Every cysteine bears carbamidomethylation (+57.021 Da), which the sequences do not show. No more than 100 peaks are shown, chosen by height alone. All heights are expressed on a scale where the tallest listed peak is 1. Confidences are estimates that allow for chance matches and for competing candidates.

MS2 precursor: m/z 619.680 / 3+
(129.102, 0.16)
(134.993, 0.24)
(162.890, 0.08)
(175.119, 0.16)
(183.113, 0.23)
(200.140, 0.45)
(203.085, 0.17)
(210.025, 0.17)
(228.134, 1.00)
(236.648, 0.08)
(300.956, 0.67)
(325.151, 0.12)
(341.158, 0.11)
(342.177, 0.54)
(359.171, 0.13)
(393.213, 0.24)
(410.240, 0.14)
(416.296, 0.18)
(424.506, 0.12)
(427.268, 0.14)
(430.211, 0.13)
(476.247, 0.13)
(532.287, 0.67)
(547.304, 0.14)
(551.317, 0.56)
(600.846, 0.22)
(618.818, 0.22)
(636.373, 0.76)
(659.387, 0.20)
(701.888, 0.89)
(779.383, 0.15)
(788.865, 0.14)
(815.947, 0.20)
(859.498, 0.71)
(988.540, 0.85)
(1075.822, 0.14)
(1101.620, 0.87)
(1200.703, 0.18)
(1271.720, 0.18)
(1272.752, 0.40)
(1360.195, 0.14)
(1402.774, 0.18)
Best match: LNNIMAVIESIQDKIR (prob. 99%)
Elemental formula: C80H141N23O25S | Monoisotopic mass: 1856.0190 Da | Matched intensity: 63% | Backbone bonds with an ion: 11 of 15 | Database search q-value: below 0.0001 | Source protein: K Homology domain-containing protein (nova-1, A0A4V0ILI5) | Protein positions: 102-117 | Protein's organism: Caenorhabditis elegans | Order taken from the database: L1-N2, S10-I11, Q12-D13, K14-I15
Annotated peaks: 175.12 y1, 416.30 y3, 659.39 y5, 859.50 y7, 988.54 y8, 1101.62 y9, 551.32 y9++, 1200.70 y10, 600.85 y10++, 1271.72 y11, 636.37 y11++, 1402.77 y12, 701.89 y12++, 228.13 b2, 342.18 b3, 325.15 b3-NH3, 200.14 a2, 203.09 int MA, 430.21 int NIMA

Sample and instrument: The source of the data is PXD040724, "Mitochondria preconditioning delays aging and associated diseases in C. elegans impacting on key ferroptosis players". The sample analysed here came from Caenorhabditis elegans. Experimental condition: material: whole worms; extract: tryptic digest of worm lysate. Peptides were generated by digestion with trypsin. The data come from Q Exactive.